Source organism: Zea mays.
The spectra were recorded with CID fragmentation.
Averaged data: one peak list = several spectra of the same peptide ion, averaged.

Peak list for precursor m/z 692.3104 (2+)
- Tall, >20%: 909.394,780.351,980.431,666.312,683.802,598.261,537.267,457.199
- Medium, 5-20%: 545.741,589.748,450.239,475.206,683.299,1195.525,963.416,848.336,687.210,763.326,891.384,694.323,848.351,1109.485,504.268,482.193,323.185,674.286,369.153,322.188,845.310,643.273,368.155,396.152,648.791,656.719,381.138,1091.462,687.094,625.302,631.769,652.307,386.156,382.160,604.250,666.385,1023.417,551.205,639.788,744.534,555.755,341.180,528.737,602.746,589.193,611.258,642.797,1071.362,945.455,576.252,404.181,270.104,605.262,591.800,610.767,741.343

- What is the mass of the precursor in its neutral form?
  1382.606 Da, the result of (m/z minus 1.00728) times 2.

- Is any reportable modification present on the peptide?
  No, none to report.

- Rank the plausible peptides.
  STSQAENESQFR - 99%

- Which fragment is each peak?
  y2 322.188; y6-17^2+ 382.160; b4-18 386.156; b4 404.181; y3 450.239; b5-18 457.199; b5 475.206; y4 537.267; y9-18^2+ 545.741; a6 576.252; y10-17^2+ 589.748; y10^2+ 598.261; b6 604.250; y11-18^2+ 639.788; y11^2+ 648.791; y5 666.312; precursor-18^2+ 683.299; precursor-17^2+ 683.802; y6-17 763.326; y6 780.351; y7-18 891.384; y7 909.394; y8-17 963.416; y8 980.431; y9-17 1091.462; y10 1195.525

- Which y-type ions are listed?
  y2, y3, y4, y5, y6, y7, y8, y10 and y11.

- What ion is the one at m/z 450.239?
  m/z 450.239 is y3: the last 3 residues (QFR), charge 1+.

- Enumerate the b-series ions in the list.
  b4, b5 and b6.